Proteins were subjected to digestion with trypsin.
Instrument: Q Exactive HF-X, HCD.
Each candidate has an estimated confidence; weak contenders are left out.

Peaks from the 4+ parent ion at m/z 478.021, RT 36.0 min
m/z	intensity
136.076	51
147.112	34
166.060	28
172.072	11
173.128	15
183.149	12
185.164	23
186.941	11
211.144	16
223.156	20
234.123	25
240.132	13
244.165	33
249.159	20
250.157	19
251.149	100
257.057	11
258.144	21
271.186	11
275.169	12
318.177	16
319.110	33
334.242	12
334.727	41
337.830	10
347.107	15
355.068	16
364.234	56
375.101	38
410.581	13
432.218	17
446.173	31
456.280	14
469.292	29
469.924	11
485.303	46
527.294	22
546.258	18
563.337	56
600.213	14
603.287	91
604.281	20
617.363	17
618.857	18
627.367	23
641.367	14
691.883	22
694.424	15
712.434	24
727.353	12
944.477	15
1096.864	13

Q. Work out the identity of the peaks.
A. 147.112 is y1 +K | 275.169 is y2 +Q | 485.303 is y4 +PL | 563.337 is y10++ | 627.367 is y11++ +Q | 691.883 is y12++ +E | 251.149 is b2 +LH | 364.234 is b3 +L | 527.294 is b4 +Y | 258.144 is y2-NH3 | 618.857 is y11-NH3++ | 223.156 is a2 | 136.076 is Imm-Y

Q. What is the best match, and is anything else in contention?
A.
1) LHLYEQGGRLKEPLQK | 99%

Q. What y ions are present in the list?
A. y1, y2, y4, y10, y11 and y12.